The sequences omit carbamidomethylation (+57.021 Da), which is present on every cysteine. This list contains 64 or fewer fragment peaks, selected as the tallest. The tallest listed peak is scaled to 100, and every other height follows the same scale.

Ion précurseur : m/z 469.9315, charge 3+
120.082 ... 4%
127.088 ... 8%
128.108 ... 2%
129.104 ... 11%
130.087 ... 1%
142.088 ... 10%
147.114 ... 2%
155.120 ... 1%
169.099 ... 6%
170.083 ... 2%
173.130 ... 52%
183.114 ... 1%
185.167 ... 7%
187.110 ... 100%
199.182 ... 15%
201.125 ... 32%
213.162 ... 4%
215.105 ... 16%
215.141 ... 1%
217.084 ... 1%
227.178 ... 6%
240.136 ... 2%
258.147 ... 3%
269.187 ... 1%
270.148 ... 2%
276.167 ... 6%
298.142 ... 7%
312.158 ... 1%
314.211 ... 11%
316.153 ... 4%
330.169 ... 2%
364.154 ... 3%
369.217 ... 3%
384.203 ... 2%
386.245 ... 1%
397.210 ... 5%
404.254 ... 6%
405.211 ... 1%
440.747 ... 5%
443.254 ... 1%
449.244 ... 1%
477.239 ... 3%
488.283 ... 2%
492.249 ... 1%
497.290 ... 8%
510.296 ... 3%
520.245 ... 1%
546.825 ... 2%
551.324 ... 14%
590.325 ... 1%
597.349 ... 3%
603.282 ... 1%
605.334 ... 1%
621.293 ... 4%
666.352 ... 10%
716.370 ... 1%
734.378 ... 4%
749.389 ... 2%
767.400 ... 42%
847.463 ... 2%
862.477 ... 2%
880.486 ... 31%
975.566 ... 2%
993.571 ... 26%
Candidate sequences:
1) N[+0.9840]VTVIITDFKEK - firm
Modifications: deamidation on N1
Formula: C64H106N14O21
Calculated mass: 1406.7657 Da
Precursor error: +4.9 ppm
Cleavages seen: 9 of 11
Observed mass: 1406.773 Da
Stretches of unproven order: N1-V2, K10-E11
Fragment assignments: F immonium 120.082; y1-H2O 129.104; y1-NH3 130.087; y1 147.114; internal-VT-CO 173.130; internal-VT-H2O 183.114; internal-VI-CO 185.167; a2 187.110; internal-II-CO 199.182; internal-VT 201.125; internal-VI 213.162; b2 215.105; internal-IT 215.141; internal-TD 217.084; internal-II 227.178; y2-H2O 258.147; y4^2 276.167; b3-H2O 298.142; internal-ITD-H2O 312.158; internal-TVI 314.211; b3 316.153; internal-ITD 330.169; internal-TDF 364.154; y6^2 384.203; y3-H2O 386.245; b4-H2O 397.210; y3 404.254; y7^2 440.747; internal-IITD 443.254; internal-ITDF 477.239; y8-H2O^2 488.283; internal-TDFK 492.249; y8^2 497.290; b5-H2O 510.296; internal-DFKE 520.245; y9^2 546.825; y4 551.324; y10^2 597.349; y5 666.352; y6-H2O 749.389; y6 767.400; y7-H2O 862.477; y7 880.486; y8-H2O 975.566; y8 993.571

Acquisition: Sample organism: Homo sapiens. For these spectra the fragmentation method was HCD.